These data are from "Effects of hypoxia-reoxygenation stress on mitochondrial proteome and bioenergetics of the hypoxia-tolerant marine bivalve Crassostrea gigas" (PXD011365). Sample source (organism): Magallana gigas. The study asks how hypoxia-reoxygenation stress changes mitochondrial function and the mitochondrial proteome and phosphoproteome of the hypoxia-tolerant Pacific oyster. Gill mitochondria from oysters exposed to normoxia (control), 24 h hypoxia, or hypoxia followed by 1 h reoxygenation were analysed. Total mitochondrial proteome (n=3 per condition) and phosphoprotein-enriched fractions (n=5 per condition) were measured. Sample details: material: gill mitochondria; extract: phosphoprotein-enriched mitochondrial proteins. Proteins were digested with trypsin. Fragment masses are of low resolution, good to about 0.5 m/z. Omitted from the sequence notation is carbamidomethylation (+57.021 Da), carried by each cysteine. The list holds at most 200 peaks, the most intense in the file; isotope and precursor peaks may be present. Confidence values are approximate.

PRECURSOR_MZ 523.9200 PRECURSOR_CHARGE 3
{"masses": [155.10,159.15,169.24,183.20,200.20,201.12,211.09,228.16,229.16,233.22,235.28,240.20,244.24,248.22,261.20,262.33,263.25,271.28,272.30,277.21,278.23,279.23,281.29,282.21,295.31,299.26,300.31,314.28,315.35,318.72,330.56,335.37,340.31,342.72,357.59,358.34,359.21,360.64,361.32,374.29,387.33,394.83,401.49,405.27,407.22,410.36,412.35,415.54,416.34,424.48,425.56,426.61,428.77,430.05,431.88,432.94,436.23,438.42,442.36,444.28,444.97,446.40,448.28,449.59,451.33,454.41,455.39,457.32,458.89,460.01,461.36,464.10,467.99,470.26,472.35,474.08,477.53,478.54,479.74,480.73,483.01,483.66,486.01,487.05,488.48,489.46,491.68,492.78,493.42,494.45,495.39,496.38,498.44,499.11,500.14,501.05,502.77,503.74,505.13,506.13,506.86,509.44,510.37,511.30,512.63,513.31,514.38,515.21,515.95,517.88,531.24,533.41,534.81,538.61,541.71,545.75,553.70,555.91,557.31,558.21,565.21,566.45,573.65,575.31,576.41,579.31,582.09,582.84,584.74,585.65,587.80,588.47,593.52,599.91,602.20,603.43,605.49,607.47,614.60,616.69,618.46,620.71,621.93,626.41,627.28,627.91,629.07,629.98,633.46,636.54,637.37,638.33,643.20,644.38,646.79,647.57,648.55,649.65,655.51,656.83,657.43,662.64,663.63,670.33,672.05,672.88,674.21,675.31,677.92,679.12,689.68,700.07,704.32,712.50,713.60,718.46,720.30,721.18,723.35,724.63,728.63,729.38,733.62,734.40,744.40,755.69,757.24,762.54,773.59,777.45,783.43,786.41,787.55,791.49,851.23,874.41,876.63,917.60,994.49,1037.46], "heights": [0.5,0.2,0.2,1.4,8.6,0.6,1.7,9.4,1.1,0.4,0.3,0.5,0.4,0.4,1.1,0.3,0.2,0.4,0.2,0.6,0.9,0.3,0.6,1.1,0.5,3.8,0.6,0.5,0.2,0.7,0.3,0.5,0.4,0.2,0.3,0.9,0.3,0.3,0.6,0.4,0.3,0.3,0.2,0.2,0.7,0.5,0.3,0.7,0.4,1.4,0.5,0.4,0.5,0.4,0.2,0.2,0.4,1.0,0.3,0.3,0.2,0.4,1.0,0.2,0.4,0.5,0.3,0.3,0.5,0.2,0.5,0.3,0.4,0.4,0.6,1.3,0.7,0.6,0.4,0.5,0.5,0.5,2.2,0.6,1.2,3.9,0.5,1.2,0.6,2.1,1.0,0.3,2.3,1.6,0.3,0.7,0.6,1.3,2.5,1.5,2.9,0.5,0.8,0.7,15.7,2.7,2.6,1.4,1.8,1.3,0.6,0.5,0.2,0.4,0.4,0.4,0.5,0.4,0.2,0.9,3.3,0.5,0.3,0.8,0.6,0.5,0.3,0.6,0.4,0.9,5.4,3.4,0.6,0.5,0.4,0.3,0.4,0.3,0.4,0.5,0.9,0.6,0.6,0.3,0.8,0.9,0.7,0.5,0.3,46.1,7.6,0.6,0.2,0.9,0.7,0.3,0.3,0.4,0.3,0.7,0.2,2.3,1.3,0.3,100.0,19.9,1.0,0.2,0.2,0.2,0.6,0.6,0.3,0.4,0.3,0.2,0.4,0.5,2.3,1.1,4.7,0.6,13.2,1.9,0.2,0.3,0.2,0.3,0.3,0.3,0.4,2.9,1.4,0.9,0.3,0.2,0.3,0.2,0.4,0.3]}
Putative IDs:
1) NLAPHWQSAASEMK, 99%
Precursor error: -1.5 ppm; Explained intensity: 51%; Cleavages seen: 6 of 13; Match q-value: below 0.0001; Order taken from the database: H5-Q7, S8-A9, A10-K14
Fragment matches: 565.21 is y5, 723.35 is y7, 587.80 is y10++, 672.05 is y12++, 728.63 is y13++, 486.01 is y13+++, 228.16 is b2, 299.26 is b3, 200.20 is a2, 636.54 is y11++ or y6